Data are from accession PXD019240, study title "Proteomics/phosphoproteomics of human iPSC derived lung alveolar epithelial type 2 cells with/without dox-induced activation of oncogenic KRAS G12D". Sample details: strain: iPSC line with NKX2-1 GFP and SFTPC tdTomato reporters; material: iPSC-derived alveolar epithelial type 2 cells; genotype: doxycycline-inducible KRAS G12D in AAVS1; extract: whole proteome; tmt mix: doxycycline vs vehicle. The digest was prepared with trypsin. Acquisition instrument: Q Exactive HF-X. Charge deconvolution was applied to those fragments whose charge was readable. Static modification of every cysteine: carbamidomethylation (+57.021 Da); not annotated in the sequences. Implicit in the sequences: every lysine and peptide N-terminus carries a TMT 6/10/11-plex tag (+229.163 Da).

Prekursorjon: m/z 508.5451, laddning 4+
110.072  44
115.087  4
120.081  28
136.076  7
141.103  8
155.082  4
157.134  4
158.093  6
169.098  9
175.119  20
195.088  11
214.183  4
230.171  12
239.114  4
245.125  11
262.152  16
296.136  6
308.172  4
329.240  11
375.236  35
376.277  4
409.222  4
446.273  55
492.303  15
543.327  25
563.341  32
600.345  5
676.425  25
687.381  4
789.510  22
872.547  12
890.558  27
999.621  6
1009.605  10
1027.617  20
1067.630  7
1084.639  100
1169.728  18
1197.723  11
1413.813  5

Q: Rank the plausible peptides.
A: {"VYAILTHGIFSGPAISR": "99%"}

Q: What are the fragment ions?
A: 110.072 [immonium H], 120.081 [immonium F], 136.076 [immonium Y], 141.103 [int. PA-CO], 155.082 [int. GP], 158.093 [y1-NH3+], 169.098 [int. PA], 175.119 [y1+], 195.088 [int. HG], 230.171 [intact tag], 239.114 [int. TH], 245.125 [y2-NH3+], 262.152 [y2+], 296.136 [int. THG], 308.172 [int. HGI], 329.240 [b1+], 375.236 [y3+], 409.222 [int. LTHG], 446.273 [y4+], 492.303 [b2+], 543.327 [y5+], 563.341 [b3+], 600.345 [y6+], 676.425 [b4+], 687.381 [y7+], 789.510 [b5+], 872.547 [b6-H2O+], 890.558 [b6+], 999.621 [a7+], 1009.605 [b7-H2O+], 1027.617 [b7+], 1084.639 [b8+], 1169.728 [a9+], 1197.723 [b9+], 1413.813 [b11-H2O+]

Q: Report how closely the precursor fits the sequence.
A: Error -0.1 ppm vs. calculated m/z 508.5452.

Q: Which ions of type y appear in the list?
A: y1, y2, y3, y4, y5, y6 and y7.

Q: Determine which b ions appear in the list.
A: b1, b2, b3, b4, b5, b6, b7, b8 and b9.